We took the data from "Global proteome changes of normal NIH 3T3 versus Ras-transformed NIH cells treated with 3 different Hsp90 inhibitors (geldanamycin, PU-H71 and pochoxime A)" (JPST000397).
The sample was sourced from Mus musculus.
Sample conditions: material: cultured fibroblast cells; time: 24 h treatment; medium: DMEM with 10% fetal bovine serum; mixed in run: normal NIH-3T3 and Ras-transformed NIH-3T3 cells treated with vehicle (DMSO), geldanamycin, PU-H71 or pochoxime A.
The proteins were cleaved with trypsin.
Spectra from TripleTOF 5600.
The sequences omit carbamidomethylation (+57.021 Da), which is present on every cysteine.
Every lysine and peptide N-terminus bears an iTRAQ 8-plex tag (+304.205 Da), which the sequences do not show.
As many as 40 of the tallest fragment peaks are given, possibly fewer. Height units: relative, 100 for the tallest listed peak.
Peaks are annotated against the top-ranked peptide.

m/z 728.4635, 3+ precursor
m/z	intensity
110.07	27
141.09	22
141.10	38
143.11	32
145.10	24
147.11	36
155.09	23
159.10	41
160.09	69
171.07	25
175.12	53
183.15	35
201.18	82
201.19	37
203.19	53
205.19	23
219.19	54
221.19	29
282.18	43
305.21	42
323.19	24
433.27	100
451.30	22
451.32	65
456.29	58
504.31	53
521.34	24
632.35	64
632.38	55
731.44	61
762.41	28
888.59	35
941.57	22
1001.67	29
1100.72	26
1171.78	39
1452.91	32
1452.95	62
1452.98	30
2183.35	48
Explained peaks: y1 at 175.12, y4 at 456.29, y5 at 888.59, y6 at 1001.67, y8 at 1171.78, y11 at 1452.95, b1 at 433.27, b2 at 504.31, b6 at 941.57
ID: QAQVPLAAVIKPLAR
Reliability: 99%
Could also be: none in contention
Theoretical neutral mass: 2182.3775 Da | Share of listed intensity explained: 27% | Backbone bonds with an ion: 9 of 14 | Protein's organism: Mus musculus | Residues the ladder does not order: Q3-V4, P5-L6, A8-V9, P12-A14